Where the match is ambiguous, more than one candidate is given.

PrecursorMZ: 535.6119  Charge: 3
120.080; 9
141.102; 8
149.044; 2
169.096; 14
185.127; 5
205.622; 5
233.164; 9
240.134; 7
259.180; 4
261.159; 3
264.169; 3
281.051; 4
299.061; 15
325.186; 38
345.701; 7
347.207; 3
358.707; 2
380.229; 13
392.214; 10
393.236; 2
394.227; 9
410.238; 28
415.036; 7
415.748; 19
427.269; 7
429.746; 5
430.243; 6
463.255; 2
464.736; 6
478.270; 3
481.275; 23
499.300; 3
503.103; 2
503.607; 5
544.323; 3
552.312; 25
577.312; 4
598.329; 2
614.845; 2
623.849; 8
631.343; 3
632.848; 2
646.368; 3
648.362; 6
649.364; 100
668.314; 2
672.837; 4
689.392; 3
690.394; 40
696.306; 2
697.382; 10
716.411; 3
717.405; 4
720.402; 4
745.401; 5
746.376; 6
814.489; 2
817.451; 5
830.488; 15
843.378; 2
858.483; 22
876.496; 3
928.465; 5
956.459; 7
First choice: LFR[+10.0083]PPS[+79.9663]PAPAAPGAR[+10.0083]
ID confidence: 0.99
Elemental formula: C57[13C]12H110N13[15N]8O20P | Precursor error: -0.0 ppm | Source protein: Threonylcarbamoyl-AMP synthase (YRDC, Q86U90) | Position in protein: 32-46 | Measured neutral mass: 1603.814 Da | Order not shown by the fragments: P4-S6, P12-A14
Annotation:
y7 649.364
b6-H3PO4 690.394
y7++ 325.186
y4 410.238
y6 552.312
y5 481.275
b8-H3PO4 858.483
internal PA 169.096
y14-H3PO4++ 697.382
b7-H3PO4++ 394.227
a2 233.164
immonium F 120.080
internal PA-CO 141.102
y13-H3PO4++ 623.849
internal APA 240.134
b3 427.269
b6-H3PO4++ 345.701
b8 956.459
b8-H3PO4++ isotope 430.243
y14++ 746.376
y1 185.127
b8-H3PO4++ 429.746
a8 928.465
y9 817.451
y4++ 205.622
y13++ 672.837
y8 720.402
b2 261.159
internal R[+10.0083]P 264.169
b9-H3PO4++ 478.270

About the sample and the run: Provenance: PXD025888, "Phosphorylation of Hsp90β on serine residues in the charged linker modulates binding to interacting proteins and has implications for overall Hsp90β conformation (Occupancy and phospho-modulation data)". Sampled organism(s): Homo sapiens. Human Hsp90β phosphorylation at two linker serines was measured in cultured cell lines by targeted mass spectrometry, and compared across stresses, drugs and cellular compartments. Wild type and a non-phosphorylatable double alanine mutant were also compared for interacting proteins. Acquisition instrument: Orbitrap Fusion.